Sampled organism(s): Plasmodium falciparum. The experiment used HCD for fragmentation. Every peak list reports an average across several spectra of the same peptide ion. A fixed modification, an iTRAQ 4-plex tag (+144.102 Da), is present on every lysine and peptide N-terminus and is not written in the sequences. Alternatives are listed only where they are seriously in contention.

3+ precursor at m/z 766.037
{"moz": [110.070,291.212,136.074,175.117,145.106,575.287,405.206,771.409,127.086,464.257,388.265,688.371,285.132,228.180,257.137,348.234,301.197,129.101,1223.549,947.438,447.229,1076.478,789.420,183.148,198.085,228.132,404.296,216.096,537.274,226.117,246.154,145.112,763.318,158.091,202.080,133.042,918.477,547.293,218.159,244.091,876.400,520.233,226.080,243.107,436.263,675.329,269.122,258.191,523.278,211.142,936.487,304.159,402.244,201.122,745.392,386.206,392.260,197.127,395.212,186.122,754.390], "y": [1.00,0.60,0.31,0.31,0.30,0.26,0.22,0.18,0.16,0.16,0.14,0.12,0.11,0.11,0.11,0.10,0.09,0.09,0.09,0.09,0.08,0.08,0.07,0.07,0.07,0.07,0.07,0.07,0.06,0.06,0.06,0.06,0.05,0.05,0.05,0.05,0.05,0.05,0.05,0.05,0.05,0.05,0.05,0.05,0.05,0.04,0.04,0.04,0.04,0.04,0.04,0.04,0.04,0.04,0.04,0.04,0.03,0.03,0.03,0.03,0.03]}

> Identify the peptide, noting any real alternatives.
TSNQLTFHFEALNEDTER
Reliability: 0.99

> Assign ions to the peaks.
110.070: Imm-H; 145.106: cleaved tag; 158.091: y1-NH3; 175.117: y1; 202.080: internal SN; 216.096: internal NE-CO; 218.159: a1; 226.080: internal NE-H2O; 228.132: internal LN; 243.107: internal NQ; 244.091: internal NE; 246.154: b1; 257.137: internal FH-CO; 285.132: internal FH; 304.159: y2; 405.206: y3; 447.229: b3; 520.233: y4; 537.274: b8 2+; 547.293: a4; 575.287: b4; 675.329: b10 2+; 688.371: b5; 763.318: y6; 771.409: b6-H2O; 789.420: b6; 876.400: y7; 918.477: b7-H2O; 936.487: b7; 947.438: y8; 1076.478: y9; 1223.549: y10